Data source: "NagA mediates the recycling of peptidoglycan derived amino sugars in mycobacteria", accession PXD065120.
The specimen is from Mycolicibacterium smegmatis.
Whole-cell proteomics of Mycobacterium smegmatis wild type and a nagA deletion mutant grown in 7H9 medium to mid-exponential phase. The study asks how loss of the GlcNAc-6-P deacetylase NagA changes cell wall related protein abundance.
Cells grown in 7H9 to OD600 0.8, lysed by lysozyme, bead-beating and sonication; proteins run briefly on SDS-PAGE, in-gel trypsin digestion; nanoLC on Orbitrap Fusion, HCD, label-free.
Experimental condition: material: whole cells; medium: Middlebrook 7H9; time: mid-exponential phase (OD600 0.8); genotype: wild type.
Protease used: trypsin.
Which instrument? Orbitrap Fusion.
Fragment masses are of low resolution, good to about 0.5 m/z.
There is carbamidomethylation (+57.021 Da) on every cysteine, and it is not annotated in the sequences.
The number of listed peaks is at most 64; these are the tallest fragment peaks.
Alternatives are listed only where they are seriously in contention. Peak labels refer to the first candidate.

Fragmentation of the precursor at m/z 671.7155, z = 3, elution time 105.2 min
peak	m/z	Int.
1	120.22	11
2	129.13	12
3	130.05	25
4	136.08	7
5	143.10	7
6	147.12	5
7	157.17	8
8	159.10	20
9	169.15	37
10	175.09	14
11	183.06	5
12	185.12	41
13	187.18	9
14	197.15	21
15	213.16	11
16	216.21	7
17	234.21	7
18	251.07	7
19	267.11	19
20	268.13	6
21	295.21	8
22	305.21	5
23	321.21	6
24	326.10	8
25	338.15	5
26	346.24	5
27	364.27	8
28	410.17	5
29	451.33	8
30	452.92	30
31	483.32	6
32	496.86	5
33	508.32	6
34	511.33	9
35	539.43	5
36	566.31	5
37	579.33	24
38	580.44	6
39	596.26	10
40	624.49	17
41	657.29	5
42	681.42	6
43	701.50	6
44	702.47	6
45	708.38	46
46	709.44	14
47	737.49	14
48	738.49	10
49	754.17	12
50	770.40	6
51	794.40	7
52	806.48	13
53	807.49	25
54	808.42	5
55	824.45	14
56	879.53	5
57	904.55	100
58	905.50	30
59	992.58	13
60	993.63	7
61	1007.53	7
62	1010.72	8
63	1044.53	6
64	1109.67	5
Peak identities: 175.09 is y1 +R; 338.15 is y2 +Y; 451.33 is y3 +I; 508.32 is y4 +G; 579.33 is y5 +A; 708.38 is y6 +E; 807.49 is y7 +V; 904.55 is y8 +P; 452.92 is y8(2+); 511.33 is b4; 624.49 is b5 +L; 737.49 is b6 +L; 824.45 is b7 +S; 1010.72 is b8 +W; 1109.67 is b9 +V; 157.17 is y1-H2O; 321.21 is y2-NH3; 806.48 is b7-H2O; 992.58 is b8-H2O; 496.86 is b8-H2O(2+); 346.24 is a3; 483.32 is a4; 136.08 is Imm-Y; 159.10 is Imm-W; 580.44 is y5 M+1; 709.44 is y6 M+1; 808.42 is y7 M+1; 905.50 is y8 M+1; 993.63 is b8-H2O M+1
Peptide: FLLHLLSWVPVEAGIYR (secure, 99%)
Elemental formula: C99H149N23O22; Calculated monoisotopic mass: 2012.1248 Da